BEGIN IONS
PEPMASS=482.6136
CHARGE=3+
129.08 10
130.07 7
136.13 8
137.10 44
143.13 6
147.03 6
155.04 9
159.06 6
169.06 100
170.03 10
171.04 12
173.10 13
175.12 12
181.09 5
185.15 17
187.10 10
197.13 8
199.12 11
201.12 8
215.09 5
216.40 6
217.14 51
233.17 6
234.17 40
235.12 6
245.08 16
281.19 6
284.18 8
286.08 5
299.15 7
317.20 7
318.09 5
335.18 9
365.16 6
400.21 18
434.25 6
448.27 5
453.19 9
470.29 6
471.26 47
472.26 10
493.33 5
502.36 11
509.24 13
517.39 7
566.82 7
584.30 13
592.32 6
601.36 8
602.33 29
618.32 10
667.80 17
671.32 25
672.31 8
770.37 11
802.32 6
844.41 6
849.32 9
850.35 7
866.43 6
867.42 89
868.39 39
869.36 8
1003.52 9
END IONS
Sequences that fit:
* LMTPK[Label:13C(6)15N(2)]PVSIATNR[Label:13C(6)15N(4)] - 99%
Modified residues: a heavy SILAC label on K5 and a heavy SILAC label on R13
Molecular formula: C50[13C]12H110N12[15N]6O18S
Precursor mass error: -0.1 ppm
Intensity explained: 45%
Protein match: Nuclear pore complex protein Nup153 (NUP153, P49790)
Residues: 367-379
Peaks accounted for: 867.42 = y8, 217.14 = a2, 471.26 = y4, 868.39 = y8 isotope, 671.32 = y6, 400.21 = y3, 185.15 = y1, 245.08 = b2, 584.30 = y5, 770.37 = y7, 502.36 = y9(2+), 472.26 = y4 isotope, 1003.52 = y9, 335.18 = y9(3+), 453.19 = y4-H2O, 601.36 = y11(2+), 672.31 = y6 isotope, 299.15 = y2, 434.25 = y8(2+), 592.32 = y11-H2O(2+), 844.41 = b8-H2O, 493.33 = y9-H2O(2+)

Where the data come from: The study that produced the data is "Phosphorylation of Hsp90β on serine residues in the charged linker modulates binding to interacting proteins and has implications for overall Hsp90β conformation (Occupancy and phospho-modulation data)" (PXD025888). Sample origin: Homo sapiens. Acquired on Orbitrap Fusion. The fragment scans are low resolution (about ±0.5 m/z).